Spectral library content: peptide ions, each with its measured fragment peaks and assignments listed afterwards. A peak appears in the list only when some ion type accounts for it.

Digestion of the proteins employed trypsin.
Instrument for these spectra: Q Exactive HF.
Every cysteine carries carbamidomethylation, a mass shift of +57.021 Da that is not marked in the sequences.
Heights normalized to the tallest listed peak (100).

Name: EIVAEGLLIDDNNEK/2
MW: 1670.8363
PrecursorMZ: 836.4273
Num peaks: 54
129.103 9 y1-H2O
130.086 5 y1-NH3
143.118 10 int(VA-CO)
147.113 8 y1
171.113 20 int(VA)
185.165 4 int(IV-CO)
199.181 7 int(LL-CO)
201.088 19 int(AE)
213.160 5 int(IV)
215.139 100 a2
225.123 16 b2-H2O
226.083 4 int(NE-H2O)
227.175 6 int(LL)
229.094 3 int(NN)
243.134 90 b2
244.093 7 int(NE)
258.109 22 int(AEG)
258.145 3 y2-H2O
276.158 6 y2
284.197 9 int(IVA)
300.156 25 int(VAE)
324.193 32 b3-H2O
342.203 30 b3
357.178 6 int(VAEG)
371.193 8 int(AEGL)
385.245 4 a4
390.198 12 y3
395.230 15 b4-H2O
413.240 19 b4
487.217 6 y4-NH3
504.243 24 y4
524.276 3 b5-H2O
542.284 6 b5
571.306 4 a6
581.295 7 b6-H2O
599.305 10 b6
602.242 4 y5-NH3
619.271 28 y5
712.393 7 b7
716.286 4 y6-H2O
717.272 6 y6-NH3
734.295 62 y6
830.360 5 y7-NH3
847.379 53 y7
943.438 5 y8-NH3
960.465 55 y8
1073.547 9 y9
1113.541 6 y10-NH3
1130.569 48 y10
1241.597 7 y11-H2O
1259.615 19 y11
1313.627 4 y12-NH3
1330.653 33 y12
1429.718 14 y13
Chance of being right: 0.99

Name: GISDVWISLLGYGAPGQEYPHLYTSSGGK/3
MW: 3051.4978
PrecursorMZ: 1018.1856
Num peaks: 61
221.093 6 int(GY)
240.135 6 b3-H2O
258.108 4 int(QE)
258.145 7 b3
261.156 9 y3
272.177 9 int(WI-CO)
278.114 17 int(GYG)
283.140 16 int(PGQ)
286.157 10 int(VW)
300.170 6 int(WI)
302.135 6 int(SDV)
348.189 10 y4
349.152 11 int(GYGA)
350.171 6 y7++
355.162 7 b4-H2O
371.230 5 int(SLLG)
373.173 15 b4
387.203 5 int(WIS)
401.183 5 int(DVW)
412.181 16 int(PGQE)
435.222 13 y5
444.247 13 a5
472.240 17 b5
488.216 7 int(SDVW)
536.268 23 y6
575.248 14 int(PGQEY)
630.324 7 a6
658.314 20 b6
699.333 25 y7
725.343 5 y13-NH3++
762.356 6 y14++
771.407 9 b7
801.880 7 y15-H2O++
810.888 100 y15++
812.418 14 y8
830.438 5 a8
840.430 9 b8-H2O
846.403 15 y16++
858.439 6 b8
874.913 11 y17++
949.472 9 y9
953.507 7 b9-H2O
956.443 11 y18++
971.523 7 b9
984.966 18 y19++
1028.530 5 y10-H2O
1041.503 11 y20++
1046.529 69 y10
1098.051 5 y21++
1141.567 12 y22++
1198.104 7 y23++
1209.595 20 y11
1291.137 5 y24++
1338.638 13 y12
1523.718 8 y14
1602.753 7 y15-H2O
1620.770 79 y15
1691.812 6 y16
1748.824 18 y17
1911.876 5 y18
1968.922 11 y19
Chance of being right: 0.99

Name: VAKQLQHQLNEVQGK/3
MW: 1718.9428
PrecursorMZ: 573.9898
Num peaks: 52
129.103 100 y1-H2O
130.087 14 y1-NH3
141.103 3 b3-H2O++
143.118 19 a2
147.113 14 y1
171.113 11 b2
186.088 4 int(QG)
186.124 5 y2-H2O
187.108 3 y2-NH3
200.140 11 int(AK)
204.135 27 y2
214.155 4 int(QL-CO)
228.134 4 int(LN)
242.151 4 int(QL)
244.093 5 int(NE)
257.161 4 int(KQ)
266.125 9 int(QH)
299.210 3 b3
314.182 9 y3-H2O
315.165 13 y3-NH3
328.197 4 int(AKQ)
332.194 14 y3
343.161 3 int(NEV)
357.178 3 int(LNE)
427.265 3 b4
431.261 7 y4
449.243 3 y8-H2O++
517.286 4 y13+++
526.781 8 y9++
540.966 4 y14+++
560.303 8 y5
580.831 3 b10++
582.298 8 y10-NH3++
645.352 7 b11++
647.350 7 y11++
657.324 3 y6-NH3
668.410 3 b6
674.349 15 y6
702.377 4 y12-H2O++
702.869 7 y12-NH3++
703.369 9 y12-NH3++ iso1
711.377 5 y12++
766.921 4 y13-NH3++
775.429 9 y13++
787.431 13 y7
810.950 7 y14++
811.447 8 y14++ iso1
898.473 4 y8-NH3
915.492 4 y8
1052.551 7 y9
1180.619 3 y10
1289.701 4 b11
Chance of being right: 0.99